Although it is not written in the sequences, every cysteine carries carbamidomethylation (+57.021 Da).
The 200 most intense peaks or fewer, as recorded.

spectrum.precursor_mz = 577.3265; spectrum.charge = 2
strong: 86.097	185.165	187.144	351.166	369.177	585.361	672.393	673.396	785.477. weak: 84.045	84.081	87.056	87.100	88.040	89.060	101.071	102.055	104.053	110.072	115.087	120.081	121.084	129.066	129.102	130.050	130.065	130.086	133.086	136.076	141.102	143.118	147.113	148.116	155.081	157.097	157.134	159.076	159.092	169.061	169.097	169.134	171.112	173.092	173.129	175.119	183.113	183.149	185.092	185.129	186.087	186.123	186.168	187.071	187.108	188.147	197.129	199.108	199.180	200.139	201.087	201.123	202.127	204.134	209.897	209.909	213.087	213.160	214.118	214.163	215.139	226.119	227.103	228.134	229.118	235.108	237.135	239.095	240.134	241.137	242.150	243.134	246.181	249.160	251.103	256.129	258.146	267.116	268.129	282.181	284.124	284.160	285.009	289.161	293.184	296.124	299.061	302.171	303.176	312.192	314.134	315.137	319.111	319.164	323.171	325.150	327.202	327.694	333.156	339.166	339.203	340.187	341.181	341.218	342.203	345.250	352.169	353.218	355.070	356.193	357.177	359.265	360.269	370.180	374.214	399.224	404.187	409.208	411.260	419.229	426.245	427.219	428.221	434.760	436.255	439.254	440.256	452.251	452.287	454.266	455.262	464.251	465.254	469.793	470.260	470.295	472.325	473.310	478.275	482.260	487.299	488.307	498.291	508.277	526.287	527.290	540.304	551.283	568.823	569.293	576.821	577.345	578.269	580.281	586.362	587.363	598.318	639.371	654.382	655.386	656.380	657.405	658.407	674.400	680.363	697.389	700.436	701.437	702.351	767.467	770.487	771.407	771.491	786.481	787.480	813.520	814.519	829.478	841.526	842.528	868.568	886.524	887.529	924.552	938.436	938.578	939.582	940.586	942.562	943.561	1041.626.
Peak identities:
84.045 a1
84.081 immonium K-NH3
86.097 immonium L/I
87.100 immonium L/I M+1
101.071 immonium Q
102.055 immonium E
129.102 y1-H2O
130.086 y1-NH3
147.113 y1
148.116 y1 M+1
157.097 GV internal
169.061 b2
173.129 VT-CO internal
183.113 VT-H2O internal
185.092 SP internal
185.165 LV-CO internal
186.168 LV-CO internal M+1
199.108 PE-CO internal
201.123 VT internal
202.127 VT internal M+1
213.160 LV internal
214.163 LV internal M+1
227.103 PE internal
240.134 a3
241.137 a3 M+1
243.134 EL internal
246.181 y2
251.103 b3-NH3
258.146 GVT internal
268.129 b3
284.160 TLS-H2O internal
293.184 y5^2
296.124 SPE-H2O internal
302.171 TLS internal
314.134 SPE internal
315.137 SPE internal M+1
327.694 y6-H2O^2
340.187 PEL internal
341.181 a4
342.203 ELV internal
351.166 b4-H2O
352.169 b4-H2O M+1
359.265 y3
360.269 y3 M+1
369.177 b4
370.180 b4 M+1
399.224 TLSP internal
427.219 LSPE internal
428.221 LSPE internal M+1
434.760 y8-H2O^2
439.254 PELV internal
440.256 PELV internal M+1
454.266 a5
464.251 b5-H2O
465.254 b5-H2O M+1
470.295 y4-H2O
482.260 b5
551.283 b6-H2O
569.293 b6
585.361 y5
586.362 y5 M+1
587.363 y5 M+2
654.382 y6-H2O
655.386 y6-H2O M+1
672.393 y6
673.396 y6 M+1
674.400 y6 M+2
767.467 y7-H2O
785.477 y7
786.481 y7 M+1
787.480 y7 M+2
886.524 y8
887.529 y8 M+1
Peptide call: [-17.0265]-QGVTLSPELVK - 0.99
PTMs: cyclisation to pyroglutamate on the N-terminus
Theoretical neutral mass: 1152.6390 Da
Error: -0.5 ppm
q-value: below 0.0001
Species: Cupriavidus necator
Neutral mass: 1152.638 Da
Likely interfering peptide: TLPALAVLAQR/2 at m/z 576.86, with y1 175.119, b2 215.139, y2 303.176, b3 312.192, y3 374.214, y4 487.299, y6 657.405, y7 770.487, y8 841.526, y9 938.578

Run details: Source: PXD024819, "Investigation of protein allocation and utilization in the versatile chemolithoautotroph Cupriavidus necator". The sample comes from Cupriavidus necator H16. The sample: strain: H16 (DSM 428); genome: GCA_000009285.2; material: whole cells; setting: chemostat steady state; medium: minimal medium, ammonium limitation (fructose carbon source); dilution rate: 0.20 per hour. Digestion enzyme: trypsin. Measured on Q Exactive HF (HCD).